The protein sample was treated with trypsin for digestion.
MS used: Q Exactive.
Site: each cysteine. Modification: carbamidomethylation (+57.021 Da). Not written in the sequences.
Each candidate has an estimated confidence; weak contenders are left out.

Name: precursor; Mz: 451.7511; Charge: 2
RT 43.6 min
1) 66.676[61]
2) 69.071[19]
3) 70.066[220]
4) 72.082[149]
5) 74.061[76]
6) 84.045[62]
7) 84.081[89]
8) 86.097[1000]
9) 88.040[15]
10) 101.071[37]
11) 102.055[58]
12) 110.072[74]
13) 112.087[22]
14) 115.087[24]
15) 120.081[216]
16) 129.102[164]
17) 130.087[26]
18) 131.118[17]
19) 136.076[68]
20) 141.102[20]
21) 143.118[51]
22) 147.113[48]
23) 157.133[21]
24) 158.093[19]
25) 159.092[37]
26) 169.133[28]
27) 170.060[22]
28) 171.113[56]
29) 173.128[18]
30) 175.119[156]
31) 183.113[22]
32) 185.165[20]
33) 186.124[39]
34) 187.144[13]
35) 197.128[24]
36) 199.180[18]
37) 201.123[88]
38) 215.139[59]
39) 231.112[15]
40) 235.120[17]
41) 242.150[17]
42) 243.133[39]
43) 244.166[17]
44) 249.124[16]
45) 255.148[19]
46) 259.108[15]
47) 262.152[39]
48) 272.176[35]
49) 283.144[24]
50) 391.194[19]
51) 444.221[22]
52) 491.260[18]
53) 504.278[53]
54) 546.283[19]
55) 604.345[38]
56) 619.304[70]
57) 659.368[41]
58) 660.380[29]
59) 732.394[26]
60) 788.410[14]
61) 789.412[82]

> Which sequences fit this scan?
LGLDIESR
Est. probability: 99%

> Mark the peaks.
175.119 y(1) | 262.152 y(2) | 391.194 y(3) | 504.278 y(4) | 619.304 y(5) | 732.394 y(6) | 789.412 y(7) | 171.113 b(2) | 158.093 y(1)-NH3 | 143.118 a(2) | 215.139 internal-IE-CO | 243.133 internal-IE | 84.045 imm(E-H2O) | 86.097 imm(L/I) | 88.040 imm(D) | 102.055 imm(E) | 112.087 imm(R-NH3)

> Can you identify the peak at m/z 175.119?
It is y(1) at m/z 175.119: the last residue (R), charge 1+.